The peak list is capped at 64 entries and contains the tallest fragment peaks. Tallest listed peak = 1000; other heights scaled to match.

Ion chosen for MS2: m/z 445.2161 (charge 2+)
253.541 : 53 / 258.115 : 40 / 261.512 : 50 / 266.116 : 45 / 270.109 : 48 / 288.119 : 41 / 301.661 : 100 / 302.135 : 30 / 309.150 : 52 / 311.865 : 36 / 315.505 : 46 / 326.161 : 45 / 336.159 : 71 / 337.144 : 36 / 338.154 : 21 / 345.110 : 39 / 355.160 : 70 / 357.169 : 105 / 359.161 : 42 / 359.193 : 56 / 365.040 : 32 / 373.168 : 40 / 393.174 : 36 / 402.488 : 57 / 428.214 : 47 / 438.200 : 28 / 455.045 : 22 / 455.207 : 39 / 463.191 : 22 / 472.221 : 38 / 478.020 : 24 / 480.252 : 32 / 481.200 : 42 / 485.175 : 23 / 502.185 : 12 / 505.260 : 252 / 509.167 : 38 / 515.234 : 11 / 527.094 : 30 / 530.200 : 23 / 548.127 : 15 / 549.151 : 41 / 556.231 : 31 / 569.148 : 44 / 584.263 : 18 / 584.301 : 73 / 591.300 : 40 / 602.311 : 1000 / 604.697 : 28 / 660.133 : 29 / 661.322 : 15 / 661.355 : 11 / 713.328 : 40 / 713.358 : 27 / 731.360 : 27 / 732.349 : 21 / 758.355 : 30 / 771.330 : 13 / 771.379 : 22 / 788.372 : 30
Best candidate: TGEPGAETK
How sure: very high, 98%
PTMs: none | Precursor error: -1.4 ppm | Bonds covered: 4 of 8 | Species: Caulobacter vibrioides
Peaks accounted for:
- b3-H2O, 270.109
- b3, 288.119
- y6(2+), 301.661
- AET internal, 302.135
- EPGA internal, 355.160
- y3-H2O, 359.193
- y5, 505.260
- y6-H2O, 584.301
- y6, 602.311
- y7-H2O, 713.358
- y7, 731.360
- y8, 788.372

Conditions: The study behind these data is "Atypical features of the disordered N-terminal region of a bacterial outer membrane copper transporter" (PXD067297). The sample under study is from Caulobacter vibrioides NA1000. Sample details: strain: NA1000; medium: PYE. The sample was digested using trypsin. The instrument was timsTOF Pro.